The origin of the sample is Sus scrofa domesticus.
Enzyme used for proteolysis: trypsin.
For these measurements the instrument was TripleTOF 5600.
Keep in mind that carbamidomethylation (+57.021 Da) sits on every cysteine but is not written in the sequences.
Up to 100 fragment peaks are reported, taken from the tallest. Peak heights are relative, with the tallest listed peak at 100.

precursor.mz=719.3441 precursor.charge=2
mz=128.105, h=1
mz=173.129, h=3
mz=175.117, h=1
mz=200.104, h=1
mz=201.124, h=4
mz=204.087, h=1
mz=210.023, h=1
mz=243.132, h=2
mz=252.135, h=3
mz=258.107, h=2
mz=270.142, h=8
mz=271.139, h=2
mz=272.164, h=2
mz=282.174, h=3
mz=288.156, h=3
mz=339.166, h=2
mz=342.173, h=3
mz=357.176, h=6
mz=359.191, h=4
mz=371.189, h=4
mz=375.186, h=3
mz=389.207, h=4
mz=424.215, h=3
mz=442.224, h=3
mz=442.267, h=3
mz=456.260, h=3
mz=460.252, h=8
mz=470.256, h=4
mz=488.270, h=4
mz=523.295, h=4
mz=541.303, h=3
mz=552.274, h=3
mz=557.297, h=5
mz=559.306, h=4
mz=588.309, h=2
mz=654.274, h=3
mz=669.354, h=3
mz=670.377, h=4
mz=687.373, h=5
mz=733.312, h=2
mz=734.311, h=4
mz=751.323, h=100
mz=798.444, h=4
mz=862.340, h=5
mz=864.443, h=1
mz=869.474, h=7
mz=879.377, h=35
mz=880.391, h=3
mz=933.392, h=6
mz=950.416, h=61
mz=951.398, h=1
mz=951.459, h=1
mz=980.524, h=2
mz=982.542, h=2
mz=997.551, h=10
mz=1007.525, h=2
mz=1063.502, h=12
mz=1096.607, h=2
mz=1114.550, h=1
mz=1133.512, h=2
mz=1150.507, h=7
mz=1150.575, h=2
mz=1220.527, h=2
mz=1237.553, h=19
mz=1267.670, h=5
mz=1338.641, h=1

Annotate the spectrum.
mz,ion
173.129,a2
175.117,y1
200.104,int. AQ
201.124,b2
270.142,b3-H2O
288.156,b3
357.176,b4-H2O
359.191,int. SSLA
375.186,b4
470.256,b5-H2O
488.270,b5
541.303,b6-H2O
559.306,b6
654.274,y5
669.354,b7-H2O
687.373,b7
733.312,y6-H2O
751.323,y6
862.340,y7-NH3
879.377,y7
933.392,y8-NH3
950.416,y8
1063.502,y9
1133.512,y10-NH3
1220.527,y11-NH3
1237.553,y11
1338.641,y12

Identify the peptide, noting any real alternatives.
VTSSLAQPCMTSR, almost certain